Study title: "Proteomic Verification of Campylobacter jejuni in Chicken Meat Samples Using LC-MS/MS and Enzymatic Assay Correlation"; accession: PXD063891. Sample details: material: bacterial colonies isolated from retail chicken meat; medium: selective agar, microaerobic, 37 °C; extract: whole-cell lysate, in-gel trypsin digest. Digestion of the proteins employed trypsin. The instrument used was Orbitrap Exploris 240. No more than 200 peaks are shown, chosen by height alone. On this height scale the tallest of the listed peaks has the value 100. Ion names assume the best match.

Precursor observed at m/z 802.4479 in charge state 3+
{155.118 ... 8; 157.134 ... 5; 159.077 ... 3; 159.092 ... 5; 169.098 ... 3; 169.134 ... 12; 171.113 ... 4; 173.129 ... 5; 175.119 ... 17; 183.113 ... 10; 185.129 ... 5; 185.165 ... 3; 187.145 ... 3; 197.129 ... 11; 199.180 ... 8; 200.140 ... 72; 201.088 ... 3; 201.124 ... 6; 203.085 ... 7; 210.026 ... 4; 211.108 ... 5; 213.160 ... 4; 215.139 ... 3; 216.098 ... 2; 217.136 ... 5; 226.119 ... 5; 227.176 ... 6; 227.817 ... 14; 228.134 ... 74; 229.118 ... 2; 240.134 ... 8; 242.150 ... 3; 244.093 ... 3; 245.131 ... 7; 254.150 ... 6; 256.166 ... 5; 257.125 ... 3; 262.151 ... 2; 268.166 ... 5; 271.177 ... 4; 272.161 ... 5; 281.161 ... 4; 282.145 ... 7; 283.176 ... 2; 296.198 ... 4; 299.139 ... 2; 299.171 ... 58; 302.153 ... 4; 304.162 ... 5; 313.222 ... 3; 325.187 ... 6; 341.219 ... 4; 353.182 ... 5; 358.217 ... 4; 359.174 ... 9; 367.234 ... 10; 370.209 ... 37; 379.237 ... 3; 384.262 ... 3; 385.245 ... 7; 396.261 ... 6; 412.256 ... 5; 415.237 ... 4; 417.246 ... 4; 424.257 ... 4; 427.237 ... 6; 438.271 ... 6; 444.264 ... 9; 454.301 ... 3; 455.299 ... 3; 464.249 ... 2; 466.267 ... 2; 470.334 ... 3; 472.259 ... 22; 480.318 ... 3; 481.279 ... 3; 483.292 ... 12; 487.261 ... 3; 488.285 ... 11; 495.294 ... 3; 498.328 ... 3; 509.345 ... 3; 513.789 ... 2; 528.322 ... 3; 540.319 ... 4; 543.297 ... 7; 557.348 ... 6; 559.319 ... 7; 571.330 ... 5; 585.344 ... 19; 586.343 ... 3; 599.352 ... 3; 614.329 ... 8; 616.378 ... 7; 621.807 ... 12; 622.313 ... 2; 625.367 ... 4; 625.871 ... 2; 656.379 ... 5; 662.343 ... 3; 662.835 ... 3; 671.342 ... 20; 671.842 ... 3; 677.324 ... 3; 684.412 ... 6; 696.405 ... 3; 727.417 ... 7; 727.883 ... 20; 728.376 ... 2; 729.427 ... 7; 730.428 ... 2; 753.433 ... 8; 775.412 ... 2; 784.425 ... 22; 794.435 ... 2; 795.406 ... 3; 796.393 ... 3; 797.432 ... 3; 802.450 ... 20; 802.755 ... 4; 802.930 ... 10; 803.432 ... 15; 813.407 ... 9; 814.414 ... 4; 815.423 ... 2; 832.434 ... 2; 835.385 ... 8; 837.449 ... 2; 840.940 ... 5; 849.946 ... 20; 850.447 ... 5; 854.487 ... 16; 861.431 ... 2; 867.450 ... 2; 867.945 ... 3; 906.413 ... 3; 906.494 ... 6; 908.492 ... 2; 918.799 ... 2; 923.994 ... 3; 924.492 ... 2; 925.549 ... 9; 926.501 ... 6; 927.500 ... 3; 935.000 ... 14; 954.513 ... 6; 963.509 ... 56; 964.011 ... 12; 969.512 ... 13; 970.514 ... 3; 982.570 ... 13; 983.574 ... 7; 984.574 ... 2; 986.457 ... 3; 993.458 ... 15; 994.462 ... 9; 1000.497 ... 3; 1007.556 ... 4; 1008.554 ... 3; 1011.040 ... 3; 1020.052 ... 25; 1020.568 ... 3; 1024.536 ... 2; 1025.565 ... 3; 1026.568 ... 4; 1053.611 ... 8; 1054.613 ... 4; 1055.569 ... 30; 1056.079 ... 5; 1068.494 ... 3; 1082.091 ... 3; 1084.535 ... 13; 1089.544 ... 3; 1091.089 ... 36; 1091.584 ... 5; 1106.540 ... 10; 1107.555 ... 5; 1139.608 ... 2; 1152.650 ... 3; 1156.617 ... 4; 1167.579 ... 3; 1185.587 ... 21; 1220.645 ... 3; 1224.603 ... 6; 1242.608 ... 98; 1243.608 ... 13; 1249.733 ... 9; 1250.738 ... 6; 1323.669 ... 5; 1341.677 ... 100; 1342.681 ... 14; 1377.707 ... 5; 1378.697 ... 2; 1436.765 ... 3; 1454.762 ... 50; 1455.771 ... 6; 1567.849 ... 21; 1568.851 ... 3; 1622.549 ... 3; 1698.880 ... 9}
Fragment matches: 559.319 y7+, 729.427 y9+, 925.549 y11+, 982.570 y12+, 1053.611 y13+, 1249.733 y15+, 625.367 y15++, 854.487 y19++, 242.150 b2+, 813.407 b8+, 926.501 b9+, 1025.565 b10+, 1156.617 b11+, 200.140 y2-H2O+, 201.124 y2-NH3+, 271.177 y3-H2O+, 272.161 y3-NH3+, 424.257 b4-H2O+, 795.406 b8-H2O+, 796.393 b8-NH3+, 908.492 b9-H2O+, 1007.556 b10-H2O+, 802.450 prec+++, 625.871 y15++ M+1, 730.428 y9+ M+1, 814.414 b8+ M+1, 815.423 b8+ M+2, 927.500 b9+ M+1, 983.574 y12+ M+1, 984.574 y12+ M+2, 1008.554 b10-H2O+ M+1, 1026.568 b10+ M+1, 1054.613 y13+ M+1, 1250.738 y15+ M+1
Call: QLISQGADIVMPVAGPVGLGAAAAAK
How sure: 90%
Modified residues: none
Molecular formula: C106H181N29O32S
Calculated mass: 2404.3148 Da
Matched intensity: 15%
Bond coverage: 11 of 25
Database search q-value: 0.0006
Observed mass: 2404.322 Da
Another precursor seems to contribute: NLAALGGLMLIVGTDDTHKAIER/3 at m/z 803.44, with 175.119 y1+, 228.134 b2+, 299.171 b3+, 304.162 y2+, 370.209 b4+, 417.246 y3+, 483.292 b5+, 488.285 y4+, 540.319 b6+, 616.378 y5+, 969.512 y8+, 1084.535 y9+, 1185.587 y10+, 1242.608 y11+, 1341.677 y12+, 1454.762 y13+, 1567.849 y14+, 1698.880 y15+